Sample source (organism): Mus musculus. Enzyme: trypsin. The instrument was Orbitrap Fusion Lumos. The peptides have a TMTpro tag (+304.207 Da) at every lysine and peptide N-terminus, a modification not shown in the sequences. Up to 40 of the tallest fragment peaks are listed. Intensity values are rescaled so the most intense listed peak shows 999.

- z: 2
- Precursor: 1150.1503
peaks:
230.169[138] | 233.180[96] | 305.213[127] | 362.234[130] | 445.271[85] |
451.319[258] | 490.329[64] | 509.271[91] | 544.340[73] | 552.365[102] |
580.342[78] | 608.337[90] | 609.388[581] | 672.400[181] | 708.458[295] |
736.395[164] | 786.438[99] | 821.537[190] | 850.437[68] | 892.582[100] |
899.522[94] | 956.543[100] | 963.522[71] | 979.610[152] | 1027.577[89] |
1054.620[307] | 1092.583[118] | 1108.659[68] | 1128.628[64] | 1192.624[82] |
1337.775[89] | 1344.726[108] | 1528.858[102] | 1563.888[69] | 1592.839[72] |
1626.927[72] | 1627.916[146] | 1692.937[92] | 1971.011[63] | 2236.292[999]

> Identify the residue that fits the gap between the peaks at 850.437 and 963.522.
Here the gap is 113.085, a match for leucine or isoleucine (L/I) with its residue mass of 113.084.

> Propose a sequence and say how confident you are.
* GM[Oxidation]VQGGLGATQSALVGTK | 99%

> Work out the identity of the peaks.
305.213 -> intact tag, 362.234 -> b1, 445.271 -> b2-CH4SO, 451.319 -> y1, 509.271 -> b2, 544.340 -> b3-CH4SO, 552.365 -> y2, 580.342 -> a3, 608.337 -> b3, 609.388 -> y3, 672.400 -> b4-CH4SO, 708.458 -> y4, 736.395 -> b4, 786.438 -> b6-CH4SO, 821.537 -> y5, 850.437 -> b6, 892.582 -> y6, 899.522 -> b7-CH4SO, 956.543 -> b8-CH4SO, 963.522 -> b7, 979.610 -> y7, 1027.577 -> b9-CH4SO, 1128.628 -> b10-CH4SO, 1192.624 -> b10, 1563.888 -> y14